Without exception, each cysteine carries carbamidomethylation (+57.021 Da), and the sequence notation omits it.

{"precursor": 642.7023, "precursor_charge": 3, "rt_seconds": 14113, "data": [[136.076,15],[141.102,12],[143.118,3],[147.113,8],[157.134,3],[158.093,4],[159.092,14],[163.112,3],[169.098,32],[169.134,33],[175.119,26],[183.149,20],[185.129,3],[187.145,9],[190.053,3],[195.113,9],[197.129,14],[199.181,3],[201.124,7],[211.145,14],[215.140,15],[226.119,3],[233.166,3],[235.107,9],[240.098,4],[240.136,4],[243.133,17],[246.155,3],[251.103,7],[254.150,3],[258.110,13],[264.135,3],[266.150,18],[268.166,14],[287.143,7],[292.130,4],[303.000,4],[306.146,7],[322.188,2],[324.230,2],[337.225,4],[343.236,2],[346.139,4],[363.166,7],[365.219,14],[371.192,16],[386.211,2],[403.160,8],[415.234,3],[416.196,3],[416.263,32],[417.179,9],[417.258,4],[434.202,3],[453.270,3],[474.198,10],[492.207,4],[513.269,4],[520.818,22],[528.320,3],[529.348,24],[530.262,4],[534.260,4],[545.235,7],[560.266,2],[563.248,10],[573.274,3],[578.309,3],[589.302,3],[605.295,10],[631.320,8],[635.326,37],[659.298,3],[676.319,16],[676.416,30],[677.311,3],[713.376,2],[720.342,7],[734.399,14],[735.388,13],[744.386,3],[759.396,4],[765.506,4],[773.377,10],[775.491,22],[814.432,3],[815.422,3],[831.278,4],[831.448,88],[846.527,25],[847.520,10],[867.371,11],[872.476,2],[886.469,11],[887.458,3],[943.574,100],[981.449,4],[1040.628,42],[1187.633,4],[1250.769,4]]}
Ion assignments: y1 +R = 175.119, y2 +A = 246.155, y4 +GL = 416.263, y5 +L = 529.348, y6 +F = 676.416, y7 +V = 775.491, y8 +A = 846.527, y9 +P = 943.574, y10 +P = 1040.628, y10²⁺ = 520.818, y12 +PL = 1250.769, b2 +IE = 243.133, b3 +Q = 371.192, b4 +Y = 534.260, b5 +A = 605.295, b7 +AP = 773.377, b8 +L = 886.469, y1-NH3 = 158.093, b6-NH3 = 659.298, a2 = 215.140, AP-CO internal = 141.102, LA-CO internal = 157.134, AP internal = 169.098, PL-CO internal = 183.149, LA internal = 185.129, PP internal = 195.113, PL internal = 211.145, YA internal = 235.107, EQ-H2O internal = 240.098, AAP internal = 240.136, EQ internal = 258.110, QY-CO internal = 264.135, PPA internal = 266.150, PAV internal = 268.166, QY internal = 292.130, YAA internal = 306.146, QYA internal = 363.166, PPAV internal = 365.219, PAVF internal = 415.234, QYAA internal = 434.202, EQYA internal = 492.207, PAVFL internal = 528.320, Y immonium = 136.076
Peptide candidates: {"IEQYAAPLPPAVFLGLAR": 0.99}
Modifications: none; Molecular formula: C92H144N22O23; Calculated monoisotopic mass: 1925.0775 Da; Intensity explained: 58%; Stretches of unproven order: I1-E2, G15-L16

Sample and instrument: Sample species: Homo sapiens. Conditions of this sample: material: cell line; strain: OVCAR3. Ions fragmented via HCD.